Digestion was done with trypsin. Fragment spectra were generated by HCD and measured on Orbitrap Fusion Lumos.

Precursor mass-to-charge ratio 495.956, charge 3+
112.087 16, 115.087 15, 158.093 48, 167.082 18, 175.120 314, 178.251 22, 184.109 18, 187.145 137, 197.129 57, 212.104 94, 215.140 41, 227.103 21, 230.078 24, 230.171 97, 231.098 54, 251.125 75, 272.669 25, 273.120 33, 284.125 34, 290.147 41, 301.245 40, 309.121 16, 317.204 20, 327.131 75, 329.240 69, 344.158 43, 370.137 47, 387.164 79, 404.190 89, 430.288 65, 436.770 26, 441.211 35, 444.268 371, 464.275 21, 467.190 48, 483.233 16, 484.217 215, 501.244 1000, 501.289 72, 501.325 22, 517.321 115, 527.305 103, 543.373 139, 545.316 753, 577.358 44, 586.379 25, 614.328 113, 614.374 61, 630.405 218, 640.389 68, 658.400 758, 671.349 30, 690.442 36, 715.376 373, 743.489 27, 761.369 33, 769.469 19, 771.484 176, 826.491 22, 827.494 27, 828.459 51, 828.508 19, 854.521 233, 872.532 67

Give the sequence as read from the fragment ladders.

Precursor m/z = 495.956, charge = 3+, neutral mass = 1484.846 Da.

The y series is read from the C-terminus and starts from water plus a proton (19.018):
y1 175.120: +156.102 = R
y2 290.147: +115.027 = D
y3 404.190: +114.043 = N
y4 501.244: +97.054 = P
y5 614.328: +113.084 = L/I
y6 715.376: +101.048 = T
y7 828.459: +113.083 = L/I
Last y ion to whole peptide (MH+): 657.39 = an unassigned stretch

b-ion ladder, read starting at the N-terminus, from a single proton (1.007):
b1 329.240: +328.233 = V with the terminal +229.16
b2 444.268: +115.028 = D
b3 545.316: +101.048 = T
b4 658.400: +113.084 = L/I
b5 771.484: +113.084 = L/I
b6 872.532: +101.048 = T

The match is (+229.16)-VDTLITIPNDR (calculated mass 1484.840 Da). The steps do not tell L from I, so the letters chosen there are not shown by the ladders.

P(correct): 99%
Ions assigned:
immonium R-NH3 112.087
y1-NH3 158.093
y1 175.120
PN-CO internal 184.109
TL-CO internal 187.145
TL-H2O internal 197.129
PN internal 212.104
TL internal 215.140
ND internal 230.078
tag ion 230.171
y4++ 251.125
y2-NH3 273.120
y2 290.147
a1 301.245
PND internal 327.131
b1 329.240
y3-NH3 387.164
y3 404.190
b2 444.268
y4-H2O 483.233
y4-NH3 484.217
y4 501.244
a3 517.321
b3-H2O 527.305
b3 545.316
y5 614.328
a4 630.405
b4-H2O 640.389
b4 658.400
y6 715.376
a5 743.489
b5 771.484
y7 828.459
b6-H2O 854.521
b6 872.532